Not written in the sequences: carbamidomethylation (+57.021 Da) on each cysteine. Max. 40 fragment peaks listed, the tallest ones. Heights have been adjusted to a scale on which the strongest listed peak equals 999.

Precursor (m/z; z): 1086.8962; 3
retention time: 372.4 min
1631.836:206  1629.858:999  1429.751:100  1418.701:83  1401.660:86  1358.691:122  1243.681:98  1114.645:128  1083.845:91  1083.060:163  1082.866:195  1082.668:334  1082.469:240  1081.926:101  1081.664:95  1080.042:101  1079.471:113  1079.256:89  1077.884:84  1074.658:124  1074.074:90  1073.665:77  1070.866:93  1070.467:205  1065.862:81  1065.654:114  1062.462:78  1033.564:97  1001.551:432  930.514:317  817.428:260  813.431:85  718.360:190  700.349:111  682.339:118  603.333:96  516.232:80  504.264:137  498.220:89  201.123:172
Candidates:
1. [+42.0106]-GVGAVGMACAISILMKDLADELALVDVIEDK, probability 0.90
Protein match: L-lactate dehydrogenase A chain (LDHA, P00338)
Protein positions: 27-57
Taxon: Homo sapiens
Order taken from the database: G1-L18, I28-K31
Explained peaks:
mz,ion
504.264,y4+
603.333,y5+
700.349,y6-H2O+
718.360,y6+
817.428,y7+
930.514,y8+
1001.551,y9+
1114.645,y10+
1243.681,y11+
1358.691,y12+
1429.751,y13+

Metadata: This one is from Homo sapiens. Sample conditions: material: cell lysate tryptic digest; method: 1D RP UHPLC-MS/MS, 480 min gradient. Note that fragmentation was by HCD.